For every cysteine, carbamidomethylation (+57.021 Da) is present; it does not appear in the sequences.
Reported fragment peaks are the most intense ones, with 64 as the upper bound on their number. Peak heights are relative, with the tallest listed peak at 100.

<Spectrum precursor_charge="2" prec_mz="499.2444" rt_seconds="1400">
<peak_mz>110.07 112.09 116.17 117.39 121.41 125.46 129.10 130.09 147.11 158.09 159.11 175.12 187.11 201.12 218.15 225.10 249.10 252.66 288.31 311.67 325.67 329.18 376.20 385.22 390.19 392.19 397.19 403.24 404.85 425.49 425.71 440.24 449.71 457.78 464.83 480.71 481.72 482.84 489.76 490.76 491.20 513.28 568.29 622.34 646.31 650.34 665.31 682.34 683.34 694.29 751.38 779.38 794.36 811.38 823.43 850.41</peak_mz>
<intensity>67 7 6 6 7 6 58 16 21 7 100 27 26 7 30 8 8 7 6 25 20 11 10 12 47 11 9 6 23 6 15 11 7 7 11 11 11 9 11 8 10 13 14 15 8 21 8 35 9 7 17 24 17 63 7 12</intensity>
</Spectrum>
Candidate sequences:
1. SVENQQHR | 98%
PTMs: none; Matched intensity: 40%; Bond coverage: 5 of 7; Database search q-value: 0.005; Precursor neutral mass: 996.474 Da
Fragment matches:
175.12 → y1+
440.24 → y3+
568.29 → y4+
682.34 → y5+
811.38 → y6+
187.11 → b2+
158.09 → y1-NH3+
665.31 → y5-NH3+
794.36 → y6-NH3+
397.19 → y6-H2O++
159.11 → a2+
110.07 → imm H
112.09 → imm R-NH3
Further peaks fit a co-eluting peptide: LRDQHEAK [z=2] - y1+ 147.11, y2+ 218.15, b3+ 385.22, b4+ 513.28, b5+ 650.34, b6+ 779.38, b7+ 850.41

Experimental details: Digestion was done with trypsin. The instrument in this experiment was Orbitrap Exploris 480; ions were fragmented by HCD.